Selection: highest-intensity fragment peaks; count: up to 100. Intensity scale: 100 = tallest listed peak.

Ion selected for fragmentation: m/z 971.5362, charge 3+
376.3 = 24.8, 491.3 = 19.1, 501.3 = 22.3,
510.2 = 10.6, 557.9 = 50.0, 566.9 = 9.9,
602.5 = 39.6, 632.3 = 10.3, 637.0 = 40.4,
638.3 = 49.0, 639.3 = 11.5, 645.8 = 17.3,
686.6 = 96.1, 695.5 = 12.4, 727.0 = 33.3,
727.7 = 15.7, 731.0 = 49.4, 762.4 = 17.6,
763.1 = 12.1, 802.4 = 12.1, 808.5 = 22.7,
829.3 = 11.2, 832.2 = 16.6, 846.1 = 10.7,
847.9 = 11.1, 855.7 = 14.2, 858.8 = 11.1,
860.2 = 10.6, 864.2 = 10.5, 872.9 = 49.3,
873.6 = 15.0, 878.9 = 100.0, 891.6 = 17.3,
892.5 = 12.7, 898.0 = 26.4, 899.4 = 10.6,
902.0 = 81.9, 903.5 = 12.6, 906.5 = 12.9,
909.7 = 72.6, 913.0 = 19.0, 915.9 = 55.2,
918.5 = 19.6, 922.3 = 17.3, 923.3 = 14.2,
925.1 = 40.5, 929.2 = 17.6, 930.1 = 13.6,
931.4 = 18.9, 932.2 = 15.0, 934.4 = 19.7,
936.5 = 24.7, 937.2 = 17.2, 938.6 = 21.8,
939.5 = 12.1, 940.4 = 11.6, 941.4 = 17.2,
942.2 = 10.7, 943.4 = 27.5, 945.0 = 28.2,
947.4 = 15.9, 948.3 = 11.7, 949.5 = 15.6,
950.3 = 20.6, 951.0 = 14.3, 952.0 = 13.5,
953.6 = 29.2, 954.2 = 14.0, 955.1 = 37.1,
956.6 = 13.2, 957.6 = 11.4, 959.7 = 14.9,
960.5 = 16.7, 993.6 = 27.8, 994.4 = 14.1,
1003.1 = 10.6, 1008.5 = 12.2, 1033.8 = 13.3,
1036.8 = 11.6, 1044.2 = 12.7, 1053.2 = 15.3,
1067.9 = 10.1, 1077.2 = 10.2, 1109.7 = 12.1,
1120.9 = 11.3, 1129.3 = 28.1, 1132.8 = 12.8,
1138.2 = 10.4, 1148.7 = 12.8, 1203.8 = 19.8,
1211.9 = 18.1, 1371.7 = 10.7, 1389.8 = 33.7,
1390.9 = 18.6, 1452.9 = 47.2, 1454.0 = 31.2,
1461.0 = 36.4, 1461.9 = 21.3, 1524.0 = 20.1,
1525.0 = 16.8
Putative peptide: (+229.16)-TSDVSQATLASVAPVFTVTK(+42.01)FDK(+229.16), firm
Monoisotopic mass: 2911.5948 Da
Bond coverage: 15 of 22
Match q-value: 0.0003
Protein match: Magnesium transporter MRS2 homolog, mitochondrial (MRS2, Q9HD23)
Interpreted peaks:
* 376.3 = y1+
* 491.3 = y2+
* 632.3 = b4+ or y15+++
* 637.0 = b11-H2O++
* 638.3 = y3+
* 639.3 = y3+ M+1
* 645.8 = b11++
* 686.6 = b12-H2O++
* 695.5 = b12++
* 727.0 = y10++
* 731.0 = b13++
* 808.5 = y4+
* 829.3 = b15++
* 855.7 = y13++
* 909.7 = y5+
* 918.5 = b7+
* 1008.5 = y6+
* 1033.8 = y17++
* 1053.2 = b19++
* 1109.7 = y7+
* 1132.8 = b9+
* 1138.2 = b20++
* 1203.8 = b10+
* 1211.9 = b21++
* 1389.8 = b12+
* 1390.9 = b12+ M+1
* 1452.9 = y10+
* 1454.0 = y10+ M+1
* 1461.0 = b13+
* 1461.9 = b13+ M+1
* 1524.0 = y11+
* 1525.0 = y11+ M+1

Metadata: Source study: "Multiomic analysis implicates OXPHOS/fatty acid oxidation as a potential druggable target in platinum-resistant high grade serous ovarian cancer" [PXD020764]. The biological source of the sample is Homo sapiens. Recorded for this sample: material: cells; health: high grade serous ovarian cancer; extract: acetyl-lysine peptide enrichment (acetylome); multiplexed conditions: cell line pairs (platinum-sensitive and resistant), carboplatin 8 h, 24 h or vehicle, plus bridge channel. Digestion enzyme: trypsin. Fragmentation by CID; spectra measured on Orbitrap Fusion. Fragment tolerance: 0.5 m/z.